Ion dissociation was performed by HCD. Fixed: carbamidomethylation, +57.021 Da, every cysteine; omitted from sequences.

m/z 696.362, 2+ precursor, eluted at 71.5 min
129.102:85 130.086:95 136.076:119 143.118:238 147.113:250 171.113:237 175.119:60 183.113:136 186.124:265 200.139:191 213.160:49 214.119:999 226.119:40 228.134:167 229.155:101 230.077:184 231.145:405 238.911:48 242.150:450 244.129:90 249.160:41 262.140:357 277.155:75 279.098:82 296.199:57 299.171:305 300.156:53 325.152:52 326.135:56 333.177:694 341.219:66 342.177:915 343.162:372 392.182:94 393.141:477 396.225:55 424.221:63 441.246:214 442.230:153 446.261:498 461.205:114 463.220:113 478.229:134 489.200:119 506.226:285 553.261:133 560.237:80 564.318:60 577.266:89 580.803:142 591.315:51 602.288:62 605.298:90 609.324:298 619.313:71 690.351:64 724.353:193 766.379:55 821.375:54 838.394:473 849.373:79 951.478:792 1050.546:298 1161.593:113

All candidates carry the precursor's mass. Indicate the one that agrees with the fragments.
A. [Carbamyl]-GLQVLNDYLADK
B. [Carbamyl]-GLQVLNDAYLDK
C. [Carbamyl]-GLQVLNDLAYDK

A = [Carbamyl]-GLQVLNDYLADK. Tally of matched b and y ions: 12 for A, 10 for B and 10 for C.

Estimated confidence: 99%
Marked peaks: 129.10 -> y1-H2O | 130.09 -> y1-NH3 | 136.08 -> immonium Y | 147.11 -> y1 | 186.12 -> a2 | 200.14 -> int. QV-CO | 213.16 -> int. VL | 214.12 -> b2 | 228.13 -> int. QV | 230.08 -> int. ND | 242.15 -> int. LQ | 244.13 -> y2-H2O | 249.16 -> int. YL-CO | 262.14 -> y2 | 277.16 -> int. YL | 279.10 -> int. DY | 300.16 -> int. LAD | 325.15 -> b3-NH3 | 333.18 -> y3 | 341.22 -> int. LQV | 342.18 -> b3 | 343.16 -> int. LND | 392.18 -> int. DYL | 393.14 -> int. NDY | 424.22 -> b4-NH3 | 441.25 -> b4 | 442.23 -> int. VLND | 446.26 -> y4 | 463.22 -> int. DYLA | 506.23 -> int. LNDY | 580.80 -> y10-H2O 2+ | 591.32 -> y5-H2O | 609.32 -> y5 | 724.35 -> y6 | 766.38 -> b7-NH3 | 821.38 -> y7-NH3 | 838.39 -> y7 | 951.48 -> y8 | 1050.55 -> y9